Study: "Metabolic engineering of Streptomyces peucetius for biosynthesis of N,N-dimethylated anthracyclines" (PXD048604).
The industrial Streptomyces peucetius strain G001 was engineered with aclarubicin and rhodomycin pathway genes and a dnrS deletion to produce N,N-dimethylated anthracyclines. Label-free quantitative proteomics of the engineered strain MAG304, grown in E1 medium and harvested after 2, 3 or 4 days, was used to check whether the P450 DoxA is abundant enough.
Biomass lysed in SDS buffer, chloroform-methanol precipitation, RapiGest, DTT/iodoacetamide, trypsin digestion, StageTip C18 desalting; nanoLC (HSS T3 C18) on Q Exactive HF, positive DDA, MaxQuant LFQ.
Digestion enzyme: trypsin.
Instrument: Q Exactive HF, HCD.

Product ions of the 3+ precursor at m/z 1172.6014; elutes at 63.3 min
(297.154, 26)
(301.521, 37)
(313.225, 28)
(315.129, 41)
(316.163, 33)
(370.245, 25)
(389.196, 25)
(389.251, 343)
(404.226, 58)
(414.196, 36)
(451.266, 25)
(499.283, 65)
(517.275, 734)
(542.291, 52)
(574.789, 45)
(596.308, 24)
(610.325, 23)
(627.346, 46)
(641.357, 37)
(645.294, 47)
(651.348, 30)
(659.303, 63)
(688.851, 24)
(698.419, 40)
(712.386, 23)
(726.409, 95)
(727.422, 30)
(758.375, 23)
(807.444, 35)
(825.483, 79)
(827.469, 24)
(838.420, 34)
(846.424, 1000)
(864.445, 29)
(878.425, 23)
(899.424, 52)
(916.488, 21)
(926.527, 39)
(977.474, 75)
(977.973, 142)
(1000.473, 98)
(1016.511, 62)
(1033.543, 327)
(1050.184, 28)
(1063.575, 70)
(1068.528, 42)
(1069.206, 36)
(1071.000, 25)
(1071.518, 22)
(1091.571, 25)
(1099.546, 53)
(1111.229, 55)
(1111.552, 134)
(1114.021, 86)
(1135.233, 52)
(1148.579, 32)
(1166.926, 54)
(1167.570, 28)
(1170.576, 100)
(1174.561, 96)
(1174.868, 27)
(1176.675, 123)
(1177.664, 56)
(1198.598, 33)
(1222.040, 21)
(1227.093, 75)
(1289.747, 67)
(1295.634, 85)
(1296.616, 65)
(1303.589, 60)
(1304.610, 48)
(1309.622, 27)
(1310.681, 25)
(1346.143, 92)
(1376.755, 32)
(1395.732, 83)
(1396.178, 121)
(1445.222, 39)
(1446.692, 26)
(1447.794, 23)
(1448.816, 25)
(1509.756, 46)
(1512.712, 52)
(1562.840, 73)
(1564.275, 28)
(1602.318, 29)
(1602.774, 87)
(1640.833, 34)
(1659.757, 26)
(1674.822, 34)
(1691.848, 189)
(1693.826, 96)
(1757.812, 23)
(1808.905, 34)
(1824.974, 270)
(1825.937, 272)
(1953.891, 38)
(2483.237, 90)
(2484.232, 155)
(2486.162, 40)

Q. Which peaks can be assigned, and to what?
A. y3 = 389.251, y5 = 651.348, y6 = 807.444, y6++ = 404.226, y8 = 1033.543, y8++ = 517.275, y9 = 1148.579, y9++ = 574.789, y11++ = 688.851, y14 = 1691.848, y14++ = 846.424, y16++ = 977.474, y19++ = 1114.021, y20++ = 1170.576, y21++ = 1227.093, y22++ = 1295.634, y23++ = 1346.143, y25++ = 1445.222, y28+++ = 1068.528, y29+++ = 1111.229, b3 = 313.225, b4 = 370.245, b5 = 499.283, b6 = 627.346, b7 = 726.409, b8 = 825.483, b9 = 926.527, b10 = 1063.575, b11 = 1176.675, b12 = 1289.747, b15 = 1562.840, b17 = 1824.974, b23 = 2483.237, b28++ = 1564.275, y8-NH3 = 1016.511, y14-NH3 = 1674.822, b6-NH3 = 610.325, a7 = 698.419, precursor-NH3+++ = 1166.926, internal-GEQ = 315.129, internal-PAF = 316.163, internal-GEQV = 414.196, internal-VTHL = 451.266, internal-PAFVED = 659.303, y16++ iso1 = 977.973, b23 iso1 = 2484.232

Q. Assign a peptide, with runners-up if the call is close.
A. IAKGEQVVTHLLSADFDPAFVEDPERFDITR - confident, 99%